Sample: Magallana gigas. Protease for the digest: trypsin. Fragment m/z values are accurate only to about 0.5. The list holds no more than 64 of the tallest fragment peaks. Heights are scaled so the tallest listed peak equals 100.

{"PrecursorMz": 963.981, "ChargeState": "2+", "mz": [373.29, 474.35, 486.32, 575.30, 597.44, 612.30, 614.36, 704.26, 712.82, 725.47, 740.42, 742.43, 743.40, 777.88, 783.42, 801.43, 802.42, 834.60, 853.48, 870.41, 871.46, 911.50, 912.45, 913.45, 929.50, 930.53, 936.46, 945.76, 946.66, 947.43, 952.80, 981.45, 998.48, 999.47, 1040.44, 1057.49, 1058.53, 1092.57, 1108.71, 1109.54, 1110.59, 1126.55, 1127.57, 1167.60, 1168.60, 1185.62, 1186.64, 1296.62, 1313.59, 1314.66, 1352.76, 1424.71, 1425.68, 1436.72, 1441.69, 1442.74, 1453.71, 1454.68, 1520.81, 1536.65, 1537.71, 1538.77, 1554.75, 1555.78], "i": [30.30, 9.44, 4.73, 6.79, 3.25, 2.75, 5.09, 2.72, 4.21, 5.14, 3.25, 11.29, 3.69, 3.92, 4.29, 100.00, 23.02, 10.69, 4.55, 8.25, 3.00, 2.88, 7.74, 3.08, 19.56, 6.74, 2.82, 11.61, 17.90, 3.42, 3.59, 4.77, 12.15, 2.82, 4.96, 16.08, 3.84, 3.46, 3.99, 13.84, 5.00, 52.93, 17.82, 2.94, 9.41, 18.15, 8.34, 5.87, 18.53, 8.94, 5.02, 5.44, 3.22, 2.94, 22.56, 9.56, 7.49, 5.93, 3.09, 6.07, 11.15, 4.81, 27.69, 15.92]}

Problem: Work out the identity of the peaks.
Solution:
474.35 → y4
575.30 → y5
704.26 → y6
801.43 → y7
929.50 → y8
1057.49 → y9
1185.62 → y10
1313.59 → y11
1441.69 → y12
777.88 → y13^2
834.60 → y14^2
486.32 → b4
614.36 → b5
742.43 → b6
870.41 → b7
998.48 → b8
1126.55 → b9
1352.76 → b11
1453.71 → b12
783.42 → y7-18
911.50 → y8-18
912.45 → y8-17
1040.44 → y9-17
1167.60 → y10-18
1168.60 → y10-17
1296.62 → y11-17
1424.71 → y12-17
597.44 → b5-17
725.47 → b6-17
853.48 → b7-17
981.45 → b8-17
1109.54 → b9-17
1436.72 → b12-17
373.29 → y3 or b3
1537.71 → b13-17 or y13-17
1554.75 → y13 or b13
743.40 → b6 iso1
802.42 → y7 iso1
871.46 → b7 iso1
913.45 → y8-17 iso1
930.53 → y8 iso1
999.47 → b8 iso1
1058.53 → y9 iso1
1110.59 → b9-17 iso1
1127.57 → b9 iso1
1186.64 → y10 iso1
1314.66 → y11 iso1
1442.74 → y12 iso1
1454.68 → b12 iso1

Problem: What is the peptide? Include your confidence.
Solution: MQIIQQQQQPETTPEK 0.99

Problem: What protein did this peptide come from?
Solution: Class II aldolase/adducin N-terminal domain-containing protein (A0A8W8IMS4), residues 617 to 632 (not unique: other genes encoding it, 1).

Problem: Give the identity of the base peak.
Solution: The peak at m/z 801.43 comes from y7, that is, the last 7 residues (PETTPEK), charge 1+.